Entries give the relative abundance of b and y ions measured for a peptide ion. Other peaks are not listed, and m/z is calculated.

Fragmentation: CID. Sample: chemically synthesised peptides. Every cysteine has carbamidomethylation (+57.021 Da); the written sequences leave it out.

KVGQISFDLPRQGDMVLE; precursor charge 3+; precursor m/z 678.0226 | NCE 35
#1 207.129 (1) b4++
#2 228.171 (1) b2
#3 261.145 (68) y2
#4 285.192 (2) b3
#5 307.187 (1) b6++
#6 360.213 (7) y3
#7 413.251 (2) b4
#8 438.235 (1) b8++
#9 474.234 (3) y8++
#10 491.253 (8) y4
#11 494.777 (4) b9++
#12 522.761 (12) y9++
#13 526.335 (3) b5
#14 543.303 (4) b10++
#15 579.303 (6) y10++
#16 606.280 (6) y5
#17 613.367 (18) b6
#18 621.354 (19) b11++
#19 636.816 (6) y11++
#20 663.302 (9) y6
#21 685.383 (2) b12++
#22 710.350 (1) y12++
#23 713.894 (5) b13++
#24 753.867 (2) y13++
#25 760.435 (3) b7
#26 771.407 (26) b14++
#27 791.360 (3) y7
#28 810.409 (3) y14++
#29 836.927 (126) b15++
#30 874.438 (3) y15++
#31 875.462 (10) b8
#32 886.462 (999) b16++
#33 943.004 (645) b17++
#34 947.461 (2) y8
#35 952.483 (11) y17++
#36 988.546 (7) b9
#37 1044.514 (7) y9
#38 1241.700 (1) b11
#39 1426.780 (1) b13
#40 1541.807 (1) b14

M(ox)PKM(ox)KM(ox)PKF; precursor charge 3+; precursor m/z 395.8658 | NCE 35
#1 166.086 (224) y1
#2 245.095 (40) b2
#3 260.617 (48) b4++
#4 269.638 (129) y4++
#5 294.181 (33) y2
#6 324.664 (97) b5++
#7 373.190 (71) b3
#8 391.234 (31) y3
#9 407.204 (277) y6++
#10 446.708 (90) b7++
#11 471.251 (203) y7++
#12 510.756 (579) b8++
#13 519.777 (999) y8++
#14 520.226 (999) b4
#15 538.269 (89) y4
#16 648.321 (140) b5
#17 666.364 (8) y5
#18 795.356 (15) b6
#19 813.400 (10) y6

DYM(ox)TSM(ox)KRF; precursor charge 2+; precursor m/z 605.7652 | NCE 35
#1 279.098 (44) b2
#2 299.163 (1) y4++
#3 322.187 (112) y2
#4 393.202 (53) y6++
#5 426.133 (106) b3
#6 445.175 (4) b7++
#7 450.282 (90) y3
#8 466.720 (268) y7++
#9 523.226 (237) b8++
#10 527.181 (27) b4
#11 548.252 (999) y8++
#12 614.213 (3) b5
#13 684.350 (137) y5
#14 761.248 (8) b6
#15 785.397 (286) y6
#16 889.343 (7) b7
#17 932.433 (67) y7
#18 1045.444 (1) b8
#19 1095.496 (1) y8